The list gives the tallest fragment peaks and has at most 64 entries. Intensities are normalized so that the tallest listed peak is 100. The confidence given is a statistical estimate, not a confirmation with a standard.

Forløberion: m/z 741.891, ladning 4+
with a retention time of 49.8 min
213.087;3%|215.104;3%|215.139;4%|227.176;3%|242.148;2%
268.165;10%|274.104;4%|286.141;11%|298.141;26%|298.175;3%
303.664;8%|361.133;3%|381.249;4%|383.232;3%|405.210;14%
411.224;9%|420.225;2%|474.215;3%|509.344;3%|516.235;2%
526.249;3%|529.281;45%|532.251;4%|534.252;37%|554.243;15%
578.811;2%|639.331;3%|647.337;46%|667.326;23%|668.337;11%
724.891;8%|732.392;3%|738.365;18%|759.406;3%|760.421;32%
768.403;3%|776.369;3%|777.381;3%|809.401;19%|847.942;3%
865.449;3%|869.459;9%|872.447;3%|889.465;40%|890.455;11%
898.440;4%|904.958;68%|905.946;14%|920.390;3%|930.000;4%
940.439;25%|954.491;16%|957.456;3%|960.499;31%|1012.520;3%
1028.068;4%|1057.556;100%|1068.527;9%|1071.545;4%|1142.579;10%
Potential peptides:
- DVAMHIAAMKPVALSSADVPAELIETER (prob. 0.99)
Modifications: none
Chemical formula: C128H214N34O42S2
Theoretical neutral mass: 2963.5096 Da
Share of listed intensity explained: 83%
Bond coverage: 18 of 27
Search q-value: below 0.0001
Measured neutral mass: 2963.535 Da
Ions assigned: {"215.104": "b(2)", "227.176": "int LI", "268.165": "int PVA", "274.104": "int SAD", "286.141": "b(3)", "298.141": "int PAE", "361.133": "int SSAD", "381.249": "int PVAL", "405.210": "y(3)", "411.224": "int PAEL", "526.249": "a(5)", "529.281": "y(9) 2+", "534.252": "y(4)", "554.243": "b(5)", "578.811": "y(10) 2+", "639.331": "a(6)", "647.337": "y(5)", "667.326": "b(6)", "724.891": "b(14) 2+", "738.365": "b(7)", "759.406": "b(15)-H2O 2+", "760.421": "y(6)", "768.403": "b(15) 2+", "809.401": "b(8)", "872.447": "y(7)-NH3", "889.465": "y(7)", "904.958": "b(18) 2+", "940.439": "b(9)", "954.491": "b(19) 2+", "960.499": "y(8)", "1057.556": "y(9)", "1068.527": "b(10)"}

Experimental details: The material is from Burkholderia sp. H5.7(2011). Experimental condition: strain: SRS-46; genome: SAMN08567954; material: cells; treatment: uranyl nitrate; dose: 1000 µM uranium; time: 1 day; medium: 4 M medium with 0.04% yeast extract. Proteins were subjected to digestion with trypsin. MS used: Q Exactive.